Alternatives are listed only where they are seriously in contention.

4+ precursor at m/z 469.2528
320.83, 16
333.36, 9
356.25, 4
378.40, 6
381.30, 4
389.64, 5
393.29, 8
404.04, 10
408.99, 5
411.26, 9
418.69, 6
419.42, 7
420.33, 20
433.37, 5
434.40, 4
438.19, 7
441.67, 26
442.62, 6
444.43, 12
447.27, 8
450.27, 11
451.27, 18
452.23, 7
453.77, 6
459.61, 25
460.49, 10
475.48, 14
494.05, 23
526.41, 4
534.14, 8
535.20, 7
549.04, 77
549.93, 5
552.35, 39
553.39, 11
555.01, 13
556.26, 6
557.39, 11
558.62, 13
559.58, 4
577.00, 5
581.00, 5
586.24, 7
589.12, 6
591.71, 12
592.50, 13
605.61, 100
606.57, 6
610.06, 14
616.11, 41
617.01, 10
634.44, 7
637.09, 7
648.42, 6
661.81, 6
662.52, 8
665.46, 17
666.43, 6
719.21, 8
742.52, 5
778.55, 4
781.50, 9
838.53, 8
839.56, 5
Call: RLDHAQDIFLLNYQK (firm, 99%)
PTMs: none | Molecular formula: C85H132N24O24 | Theoretical neutral mass: 1872.9846 Da | Share of listed intensity explained: 36% | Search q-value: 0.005
Peak annotations: 605.61 b10^2+, 549.04 b9^2+, 552.35 y4, 665.46 y5, 475.48 b8^2+, 553.39 y4 isotope, 404.04 b10^3+, 333.36 y5^2+, 438.19 y3, 666.43 y5 isotope, 778.55 y6

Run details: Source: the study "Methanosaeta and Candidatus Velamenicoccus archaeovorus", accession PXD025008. Sample conditions: run type: fraction series; organism: Methanosaeta and Candidatus Velamenicoccus archaeovorus (enrichment culture); material: cells; medium: methanogenic medium with limonene as carbon source; fraction: gel slice 10. Peptides were generated by digestion with trypsin. Data were collected with CID fragmentation on LTQ Orbitrap Velos. MS2 resolution: low (0.5 m/z tolerance).